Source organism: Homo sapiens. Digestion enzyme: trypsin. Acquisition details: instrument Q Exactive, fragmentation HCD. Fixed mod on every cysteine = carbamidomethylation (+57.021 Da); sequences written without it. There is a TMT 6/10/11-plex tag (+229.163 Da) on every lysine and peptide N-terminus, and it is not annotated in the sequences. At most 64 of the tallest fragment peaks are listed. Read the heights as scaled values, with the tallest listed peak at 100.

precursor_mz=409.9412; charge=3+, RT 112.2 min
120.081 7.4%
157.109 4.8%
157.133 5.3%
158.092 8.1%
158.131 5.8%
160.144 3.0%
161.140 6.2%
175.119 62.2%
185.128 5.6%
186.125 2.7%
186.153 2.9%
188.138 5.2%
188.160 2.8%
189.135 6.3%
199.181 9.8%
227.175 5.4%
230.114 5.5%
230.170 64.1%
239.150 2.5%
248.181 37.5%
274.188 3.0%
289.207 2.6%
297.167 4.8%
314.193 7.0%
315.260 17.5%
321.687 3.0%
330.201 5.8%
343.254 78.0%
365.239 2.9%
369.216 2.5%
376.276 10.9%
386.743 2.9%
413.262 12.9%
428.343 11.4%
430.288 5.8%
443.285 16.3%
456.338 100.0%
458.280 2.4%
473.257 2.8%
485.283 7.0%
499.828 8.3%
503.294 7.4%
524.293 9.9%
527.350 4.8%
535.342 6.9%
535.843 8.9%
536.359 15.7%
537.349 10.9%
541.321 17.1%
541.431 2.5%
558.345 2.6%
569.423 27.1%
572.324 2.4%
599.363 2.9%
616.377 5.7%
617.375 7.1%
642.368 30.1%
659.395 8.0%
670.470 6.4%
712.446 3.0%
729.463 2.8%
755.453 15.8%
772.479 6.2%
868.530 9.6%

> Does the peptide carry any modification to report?
No, there is none to report.

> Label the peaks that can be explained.
y1 = 175.119; y3 = 430.288; y4 = 558.345; y5 = 659.395; y5(2+) = 330.201; y6 = 772.479; y6(2+) = 386.743; y7(2+) = 443.285; b1 = 343.254; b2 = 456.338; b3 = 569.423; b4 = 670.470; b7(2+) = 527.350; y1-H2O = 157.109; y1-NH3 = 158.092; y2-NH3 = 314.193; y3-NH3 = 413.262; y4-NH3 = 541.321; y5-NH3 = 642.368; y5-NH3(2+) = 321.687; y6-NH3 = 755.453; y7-NH3 = 868.530; a1 = 315.260; a2 = 428.343; a3 = 541.431; II-CO internal = 199.181; II internal = 227.175; TQ internal = 230.114; TQVR internal = 485.283; intact tag = 230.170

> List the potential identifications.
LIITQVRR (confidence 99%)